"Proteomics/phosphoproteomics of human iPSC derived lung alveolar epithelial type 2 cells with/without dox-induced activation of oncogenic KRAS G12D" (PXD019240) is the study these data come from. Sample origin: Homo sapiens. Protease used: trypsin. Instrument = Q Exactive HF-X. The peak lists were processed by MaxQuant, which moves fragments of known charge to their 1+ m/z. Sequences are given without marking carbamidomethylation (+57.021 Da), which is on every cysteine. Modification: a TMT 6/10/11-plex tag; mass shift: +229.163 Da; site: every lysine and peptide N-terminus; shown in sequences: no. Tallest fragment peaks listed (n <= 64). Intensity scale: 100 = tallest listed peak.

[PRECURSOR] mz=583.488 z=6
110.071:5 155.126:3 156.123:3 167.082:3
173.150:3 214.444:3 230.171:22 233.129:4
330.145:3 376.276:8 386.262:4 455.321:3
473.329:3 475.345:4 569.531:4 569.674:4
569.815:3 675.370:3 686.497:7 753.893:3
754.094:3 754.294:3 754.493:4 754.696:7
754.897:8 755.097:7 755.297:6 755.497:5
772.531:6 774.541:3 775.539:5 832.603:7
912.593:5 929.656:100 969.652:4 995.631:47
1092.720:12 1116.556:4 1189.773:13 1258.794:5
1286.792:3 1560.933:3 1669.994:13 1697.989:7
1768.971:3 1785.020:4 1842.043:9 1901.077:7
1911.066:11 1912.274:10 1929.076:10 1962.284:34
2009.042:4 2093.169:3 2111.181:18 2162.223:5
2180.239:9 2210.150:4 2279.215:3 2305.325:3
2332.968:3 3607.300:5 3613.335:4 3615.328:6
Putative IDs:
* VKPET(+79.97)PPRQSHSGSIS(+79.97)PYPKVK | highly likely
* VKPETPPRQS(+79.97)HSGSIS(+79.97)PYPKVK | less likely
Formula: C140[13C]16H257N35[15N]4O46P2; Calculated monoisotopic mass: 3494.8863 Da; Bond coverage: 8 of 21; Source protein: Serine/arginine repetitive matrix protein 2 (SRRM2, Q9UQ35); Observed mass: 3494.884 Da; Order not shown by the fragments: V1-K2, P3-E4, T5-S16
Fragment ions (best match):
110.071:5(immonium H) 155.126:3(n/a) 156.123:3(n/a) 167.082:3(n/a)
173.150:3(n/a) 214.444:3(n/a) 230.171:22(intact tag) 233.129:4(n/a)
330.145:3(n/a) 376.276:8(y1) 386.262:4(n/a) 455.321:3(KP internal)
473.329:3(n/a) 475.345:4(y2) 569.531:4(n/a) 569.674:4(n/a)
569.815:3(n/a) 675.370:3(n/a) 686.497:7(b2) 753.893:3(n/a)
754.094:3(n/a) 754.294:3(n/a) 754.493:4(n/a) 754.696:7(n/a)
754.897:8(n/a) 755.097:7(n/a) 755.297:6(n/a) 755.497:5(n/a)
772.531:6(n/a) 774.541:3(n/a) 775.539:5(n/a) 832.603:7(y3)
912.593:5(b4) 929.656:100(y4) 969.652:4(n/a) 995.631:47(b5-H3PO4)
1092.720:12(y5) 1116.556:4(n/a) 1189.773:13(y6) 1258.794:5(y7-H3PO4)
1286.792:3(n/a) 1560.933:3(b10-H3PO4) 1669.994:13(n/a) 1697.989:7(b11-H3PO4)
1768.971:3(n/a) 1785.020:4(b12-H3PO4) 1842.043:9(b13-H3PO4) 1901.077:7(n/a)
1911.066:11(n/a) 1912.274:10(n/a) 1929.076:10(b14-H3PO4) 1962.284:34(n/a)
2009.042:4(b14-H2O) 2093.169:3(n/a) 2111.181:18(n/a) 2162.223:5(n/a)
2180.239:9(n/a) 2210.150:4(n/a) 2279.215:3(n/a) 2305.325:3(y17-H3PO4)
2332.968:3(n/a) 3607.300:5(n/a) 3613.335:4(n/a) 3615.328:6(n/a)